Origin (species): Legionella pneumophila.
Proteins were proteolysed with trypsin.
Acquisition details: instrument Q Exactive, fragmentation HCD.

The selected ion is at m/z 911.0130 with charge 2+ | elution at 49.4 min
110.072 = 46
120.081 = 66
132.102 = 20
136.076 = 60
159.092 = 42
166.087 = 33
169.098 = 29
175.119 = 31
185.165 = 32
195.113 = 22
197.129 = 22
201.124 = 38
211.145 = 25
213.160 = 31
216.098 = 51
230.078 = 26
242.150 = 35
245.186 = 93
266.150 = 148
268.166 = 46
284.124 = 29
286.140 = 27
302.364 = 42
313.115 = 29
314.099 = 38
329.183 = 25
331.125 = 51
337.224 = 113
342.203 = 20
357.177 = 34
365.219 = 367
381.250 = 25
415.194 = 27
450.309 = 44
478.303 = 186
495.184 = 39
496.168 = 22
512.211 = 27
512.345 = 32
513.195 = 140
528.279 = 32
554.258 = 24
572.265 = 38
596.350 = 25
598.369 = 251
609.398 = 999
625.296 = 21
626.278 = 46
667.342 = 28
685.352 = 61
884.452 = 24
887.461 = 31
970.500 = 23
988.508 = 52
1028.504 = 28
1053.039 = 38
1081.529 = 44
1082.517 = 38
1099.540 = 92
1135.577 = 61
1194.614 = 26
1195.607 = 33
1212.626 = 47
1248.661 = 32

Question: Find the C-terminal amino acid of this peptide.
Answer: Leucine or isoleucine [L/I].

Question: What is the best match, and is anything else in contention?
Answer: NTIDQISQQAIPPAVIL
Assignment confidence: 99%
Alternative assignments: n/a

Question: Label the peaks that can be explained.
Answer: 132.102 y1, 216.098 b2, 245.186 y2, 266.150 int(PPA), 268.166 int(PAV), 329.183 b3, 357.177 int(IDQ), 365.219 int(PPAV), 381.250 int(PAVI), 415.194 int(SQQA), 478.303 int(PPAVI), 512.345 y5, 554.258 b5-H2O, 572.265 b5, 609.398 y6, 667.342 b6-H2O, 685.352 b6, 1028.504 b9, 1081.529 b10-H2O, 1082.517 b10-NH3, 1099.540 b10, 1194.614 b11-H2O, 1195.607 b11-NH3, 1212.626 b11

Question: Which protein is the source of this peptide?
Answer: MCE family protein (I8Y58_001054, A0AAN5KQ56), residues 253 to 269 (other genes whose proteins hold it: 4).

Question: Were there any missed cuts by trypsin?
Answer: The peptide contains none.

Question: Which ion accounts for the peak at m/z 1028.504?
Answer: The ion b9 accounts for m/z 1028.504: the first 9 residues (NTIDQISQQ), charge 1+.

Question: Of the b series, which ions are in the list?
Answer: b2, b3, b5, b6, b9, b10 and b11.